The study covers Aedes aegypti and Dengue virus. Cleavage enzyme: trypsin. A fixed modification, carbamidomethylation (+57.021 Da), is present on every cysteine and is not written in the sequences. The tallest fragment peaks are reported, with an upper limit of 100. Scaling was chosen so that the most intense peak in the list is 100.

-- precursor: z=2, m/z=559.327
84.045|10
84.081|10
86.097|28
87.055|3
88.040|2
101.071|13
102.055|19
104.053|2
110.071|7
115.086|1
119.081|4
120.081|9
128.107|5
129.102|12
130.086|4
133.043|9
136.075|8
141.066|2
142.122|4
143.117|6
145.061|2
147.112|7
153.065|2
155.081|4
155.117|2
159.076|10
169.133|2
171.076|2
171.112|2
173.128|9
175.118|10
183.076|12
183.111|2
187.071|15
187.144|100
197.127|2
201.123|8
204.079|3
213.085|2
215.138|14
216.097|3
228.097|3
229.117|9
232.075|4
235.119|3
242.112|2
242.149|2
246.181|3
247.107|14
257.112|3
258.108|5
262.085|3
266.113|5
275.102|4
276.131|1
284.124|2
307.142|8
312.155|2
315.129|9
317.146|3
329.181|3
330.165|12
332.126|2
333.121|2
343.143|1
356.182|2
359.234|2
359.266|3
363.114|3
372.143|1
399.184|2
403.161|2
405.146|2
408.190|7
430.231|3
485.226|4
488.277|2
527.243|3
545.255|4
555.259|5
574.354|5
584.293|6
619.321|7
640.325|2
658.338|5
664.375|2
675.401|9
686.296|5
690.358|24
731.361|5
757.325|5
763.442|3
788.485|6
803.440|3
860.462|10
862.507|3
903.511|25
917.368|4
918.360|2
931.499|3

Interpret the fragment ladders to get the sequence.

With a charge of 2+, the precursor at m/z 559.327 amounts to 1116.639 Da as a neutral molecule.

y fragments, read from the C-terminus, starting with one water and one proton (19.018):
y1 147.112: +128.094 = K
y2 246.181: +99.069 = V
y3 359.266: +113.085 = L/I
y5 574.354: +215.088 = a gap that may be N + T, or Q + S (this step gives no order)
y6 675.401: +101.047 = T
y7 788.485: +113.084 = L/I
y8 903.511: +115.026 = D
Remainder from the last y ion to MH+: 214.14 = a gap that may be L/I + T (this step gives no order)

b series read N-terminus first; origin at a proton (1.007):
b2 215.138: +214.131 = a gap that may be L/I + T (this step gives no order)
b3 330.165: +115.027 = D

Sequence with mass gaps: {214.131}DLT{215.088}LVK. Each L may be isoleucine.

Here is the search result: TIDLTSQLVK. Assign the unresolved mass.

TI accounts for the 214.131 gap (calc. 214.132).
SQ accounts for the 215.088 gap (calc. 215.091).
The whole peptide comes to 1116.639 Da, against 1116.639 measured.

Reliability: 0.99
Matched peaks:
| m/z | ion |
|---|---|
| 147.112 | y1 |
| 246.181 | y2 |
| 359.266 | y3 |
| 574.354 | y5 |
| 675.401 | y6 |
| 788.485 | y7 |
| 903.511 | y8 |
| 215.138 | b2 |
| 330.165 | b3 |
| 129.102 | y1-H2O |
| 130.086 | y1-NH3 |
| 197.127 | b2-H2O |
| 312.155 | b3-H2O |
| 187.144 | a2 |
| 317.146 | internal TSQ |
| 329.181 | internal SQL |
| 430.231 | internal LTSQ |
| 84.045 | imm. Q-NH3 |
| 84.081 | imm. K-NH3 |
| 86.097 | imm. L/I |
| 88.040 | imm. D |
| 101.071 | imm. Q |